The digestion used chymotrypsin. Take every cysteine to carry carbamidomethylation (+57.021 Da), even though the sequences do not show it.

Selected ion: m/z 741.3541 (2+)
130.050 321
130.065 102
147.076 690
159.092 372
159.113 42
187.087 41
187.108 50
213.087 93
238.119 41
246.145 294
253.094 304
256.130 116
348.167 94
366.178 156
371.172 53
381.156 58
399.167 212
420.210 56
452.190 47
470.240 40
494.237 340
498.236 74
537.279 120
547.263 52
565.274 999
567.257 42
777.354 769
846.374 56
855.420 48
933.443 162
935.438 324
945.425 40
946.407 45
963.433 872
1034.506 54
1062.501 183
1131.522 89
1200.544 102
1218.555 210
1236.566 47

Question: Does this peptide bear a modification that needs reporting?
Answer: Nope.

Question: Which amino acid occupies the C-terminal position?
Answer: Glutamine, i.e. Q.

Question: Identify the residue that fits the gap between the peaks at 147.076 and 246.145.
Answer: The spacing of 99.069 matches valine (V), whose residue mass is 99.068.

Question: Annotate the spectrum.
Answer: y1 = 147.076; y2 = 246.145; y4 = 420.210; b2 = 253.094; b3 = 366.178; b4 = 494.237; b5 = 565.274; b7 = 777.354; b8 = 963.433; b9 = 1062.501; b11 = 1236.566; y1-NH3 = 130.050; b3-H2O = 348.167; b5-H2O = 547.263; b8-H2O = 945.425; b8-NH3 = 946.407; b10-H2O = 1131.522; b11-H2O = 1218.555; a5 = 537.279; a8 = 935.438; a9 = 1034.506; int(VS-CO) = 159.113; int(VS) = 187.108; int(PD) = 213.087; int(PDW) = 399.167; int(PDWV) = 498.236; immonium W = 159.092

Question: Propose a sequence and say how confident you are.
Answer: HDIQAPDWVSSVQ (0.99)

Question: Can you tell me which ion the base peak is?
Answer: For m/z 565.274, the assignment is b5: the first 5 residues (HDIQA), charge 1+.

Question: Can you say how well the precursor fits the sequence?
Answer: The error is -0.7 ppm relative to the theoretical m/z of 741.3546.

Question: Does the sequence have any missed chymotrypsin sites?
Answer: The count is 1, after W8.

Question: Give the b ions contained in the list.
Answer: b2, b3, b4, b5, b7, b8, b9 and b11.